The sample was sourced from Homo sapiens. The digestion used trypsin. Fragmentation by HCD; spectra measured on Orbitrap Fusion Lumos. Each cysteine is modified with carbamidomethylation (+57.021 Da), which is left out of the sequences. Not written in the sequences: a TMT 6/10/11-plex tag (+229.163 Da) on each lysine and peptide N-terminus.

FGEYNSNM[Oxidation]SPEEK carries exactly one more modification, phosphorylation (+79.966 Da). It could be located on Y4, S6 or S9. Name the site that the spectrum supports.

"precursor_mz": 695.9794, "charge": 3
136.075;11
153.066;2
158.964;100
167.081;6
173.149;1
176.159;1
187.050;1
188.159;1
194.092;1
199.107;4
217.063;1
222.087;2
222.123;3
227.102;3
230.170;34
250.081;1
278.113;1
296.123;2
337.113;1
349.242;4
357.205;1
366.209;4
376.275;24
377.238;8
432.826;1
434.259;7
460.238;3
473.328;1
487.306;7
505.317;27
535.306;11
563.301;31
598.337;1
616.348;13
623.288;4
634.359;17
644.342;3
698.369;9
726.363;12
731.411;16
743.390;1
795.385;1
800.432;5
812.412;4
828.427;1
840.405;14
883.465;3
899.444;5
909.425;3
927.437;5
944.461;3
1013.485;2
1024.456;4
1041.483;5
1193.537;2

The residue carrying it is S9: FGEYNSNM[Oxidation]S[Phospho]PEEK. Putting the modification on S9 matches b6 at 927.437 and b7 at 1041.483; putting it on S6 does not. The modification must be on S9, not on Y4, to fit b4 at 726.363, b5 at 840.405 and b6 at 927.437.

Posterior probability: 0.99
Explained peaks:
m/z 136.08: imm(Y)
m/z 199.11: int. PE-CO
m/z 227.10: int. PE
m/z 230.17: whole tag
m/z 278.11: int. YN
m/z 349.24: a1
m/z 357.21: y4-H2O++
m/z 366.21: y4++
m/z 376.28: y1
m/z 377.24: b1
m/z 434.26: b2
m/z 487.31: y2-H2O
m/z 505.32: y2
m/z 535.31: a3
m/z 563.30: b3
m/z 616.35: y3-H2O
m/z 634.36: y3
m/z 698.37: a4
m/z 726.36: b4
m/z 731.41: y4
m/z 800.43: y5-H3PO4
m/z 812.41: a5
m/z 840.41: b5
m/z 899.44: a6
m/z 909.43: b6-H2O
m/z 927.44: b6
m/z 1013.49: a7
m/z 1024.46: b7-NH3
m/z 1041.48: b7